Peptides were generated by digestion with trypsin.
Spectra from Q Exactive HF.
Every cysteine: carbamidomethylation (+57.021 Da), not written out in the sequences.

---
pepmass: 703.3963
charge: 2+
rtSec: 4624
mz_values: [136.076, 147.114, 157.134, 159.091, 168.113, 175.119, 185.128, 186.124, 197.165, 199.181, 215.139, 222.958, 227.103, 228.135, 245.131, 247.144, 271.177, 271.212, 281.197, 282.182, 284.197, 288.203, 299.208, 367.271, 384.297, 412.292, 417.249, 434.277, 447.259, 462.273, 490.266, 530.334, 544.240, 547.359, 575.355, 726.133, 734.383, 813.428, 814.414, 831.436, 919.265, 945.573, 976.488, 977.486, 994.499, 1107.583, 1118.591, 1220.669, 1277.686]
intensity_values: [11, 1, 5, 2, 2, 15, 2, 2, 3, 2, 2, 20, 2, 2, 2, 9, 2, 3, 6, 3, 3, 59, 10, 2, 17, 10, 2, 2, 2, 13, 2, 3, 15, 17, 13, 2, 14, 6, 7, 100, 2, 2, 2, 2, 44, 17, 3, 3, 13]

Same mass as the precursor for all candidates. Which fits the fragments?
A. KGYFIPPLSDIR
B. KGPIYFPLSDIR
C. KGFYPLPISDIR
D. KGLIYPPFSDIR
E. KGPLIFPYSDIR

KGLIYPPFSDIR, candidate D.

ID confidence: 0.99
Peak assignments: 831.436 = y7 | 288.203 = y2 | 994.499 = y8 | 1107.583 = y9 | 384.297 = a4 | 547.359 = a5 | 544.240 = internal-PPFSD | 175.119 = y1 | 734.383 = y6 | 575.355 = b5 | 1277.686 = y11 | 136.076 = Y immonium | 299.208 = b3 | 412.292 = b4 | 814.414 = y7-NH3 | 281.197 = b3-H2O | 813.428 = y7-H2O | 1220.669 = y10 | 284.197 = internal-GLI | 1118.591 = b10 | 282.182 = b3-NH3 | 271.212 = a3 | 977.486 = y8-H2O M+1 | 186.124 = b2 | 976.488 = y8-H2O | 271.177 = y2-NH3 | 490.266 = y4 | 168.113 = b2-H2O | 447.259 = internal-GLIY